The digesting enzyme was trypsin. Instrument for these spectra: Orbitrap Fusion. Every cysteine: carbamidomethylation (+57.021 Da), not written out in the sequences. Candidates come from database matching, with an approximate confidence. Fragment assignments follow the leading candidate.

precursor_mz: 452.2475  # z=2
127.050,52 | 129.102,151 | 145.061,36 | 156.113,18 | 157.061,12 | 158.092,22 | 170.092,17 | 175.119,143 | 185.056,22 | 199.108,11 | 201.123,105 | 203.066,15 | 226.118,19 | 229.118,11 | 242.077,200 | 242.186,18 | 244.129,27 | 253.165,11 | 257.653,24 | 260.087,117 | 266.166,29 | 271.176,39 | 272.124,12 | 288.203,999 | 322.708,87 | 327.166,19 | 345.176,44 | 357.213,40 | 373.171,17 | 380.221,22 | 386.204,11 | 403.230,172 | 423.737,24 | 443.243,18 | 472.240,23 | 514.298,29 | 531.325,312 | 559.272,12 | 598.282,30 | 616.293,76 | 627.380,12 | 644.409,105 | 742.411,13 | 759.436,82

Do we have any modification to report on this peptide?
No modification to report.

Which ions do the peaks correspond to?
175.119 y1
288.203 y2
403.230 y3
531.325 y4
266.166 y4++
644.409 y5
322.708 y5++
759.436 y6
380.221 y6++
423.737 y7++
145.061 b2
260.087 b3
373.171 b4
616.293 b6
158.092 y1-NH3
271.176 y2-NH3
386.204 y3-NH3
514.298 y4-NH3
257.653 y4-NH3++
627.380 y5-NH3
742.411 y6-NH3
127.050 b2-H2O
242.077 b3-H2O
598.282 b6-H2O
345.176 a4
443.243 p-H2O++
185.056 int(SD-H2O)
201.123 int(DI-CO)
203.066 int(SD)
229.118 int(DI)
242.186 int(IK)
244.129 int(KD)
357.213 int(DIK)
472.240 int(DIKD)

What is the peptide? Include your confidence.
GSDIKDIR
Estimated confidence: 99%
Runners-up: none found

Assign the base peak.
The signal at m/z 288.203 is annotated y2: the last 2 residues (IR), charge 1+.

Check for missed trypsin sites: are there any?
1 in total, after K5.

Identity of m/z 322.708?
The ion y5++ accounts for m/z 322.708: the last 5 residues (IKDIR), charge 2+.

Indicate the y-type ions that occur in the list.
y1, y2, y3, y4, y5, y6 and y7.